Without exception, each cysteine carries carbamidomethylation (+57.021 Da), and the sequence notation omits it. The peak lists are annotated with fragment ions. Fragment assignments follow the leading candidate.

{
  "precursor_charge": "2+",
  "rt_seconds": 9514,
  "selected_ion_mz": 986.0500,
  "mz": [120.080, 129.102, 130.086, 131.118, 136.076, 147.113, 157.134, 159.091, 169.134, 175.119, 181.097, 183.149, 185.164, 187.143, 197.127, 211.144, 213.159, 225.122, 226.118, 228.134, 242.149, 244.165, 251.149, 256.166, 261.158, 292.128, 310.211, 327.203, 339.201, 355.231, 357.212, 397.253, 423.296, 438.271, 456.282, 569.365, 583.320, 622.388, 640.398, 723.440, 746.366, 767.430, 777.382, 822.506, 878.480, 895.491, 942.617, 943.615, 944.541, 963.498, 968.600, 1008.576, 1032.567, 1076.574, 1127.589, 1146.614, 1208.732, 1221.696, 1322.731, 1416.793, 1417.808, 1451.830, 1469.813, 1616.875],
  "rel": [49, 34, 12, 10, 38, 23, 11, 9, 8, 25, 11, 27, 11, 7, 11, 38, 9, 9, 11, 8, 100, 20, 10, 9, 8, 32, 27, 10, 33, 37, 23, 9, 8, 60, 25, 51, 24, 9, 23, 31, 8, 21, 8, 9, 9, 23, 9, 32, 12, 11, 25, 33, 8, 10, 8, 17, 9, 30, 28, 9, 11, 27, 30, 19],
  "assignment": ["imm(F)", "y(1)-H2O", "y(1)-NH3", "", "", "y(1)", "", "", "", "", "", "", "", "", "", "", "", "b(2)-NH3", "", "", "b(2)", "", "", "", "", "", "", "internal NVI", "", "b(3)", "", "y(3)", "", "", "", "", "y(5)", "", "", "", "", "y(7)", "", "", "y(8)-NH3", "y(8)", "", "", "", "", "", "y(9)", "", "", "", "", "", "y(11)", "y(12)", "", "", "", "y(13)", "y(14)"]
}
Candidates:
#1 LQIFFTNVIQALGEHLK (secure, 99%)
Formula: C93H147N23O24; Theoretical neutral mass: 1970.0989 Da; Precursor error: -6.8 ppm; Matched intensity: 38%; Bonds covered: 11 of 16; Protein's organism: Homo sapiens; Precursor neutral mass: 1970.085 Da; Order not shown by the fragments: L1-Q2, N7-V8, A11-L12, G13-E14, H15-L16

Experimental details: Sample origin: Homo sapiens. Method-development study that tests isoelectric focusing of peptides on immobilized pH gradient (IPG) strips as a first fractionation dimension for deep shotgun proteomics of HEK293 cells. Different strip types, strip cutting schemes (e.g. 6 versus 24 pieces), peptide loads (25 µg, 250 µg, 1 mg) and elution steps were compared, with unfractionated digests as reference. The sample: run type: fraction series; strain: HEK293; material: cells; dose: 1 mg peptide; fraction: 04. Digestion of the proteins employed trypsin. Fragmentation used: HCD.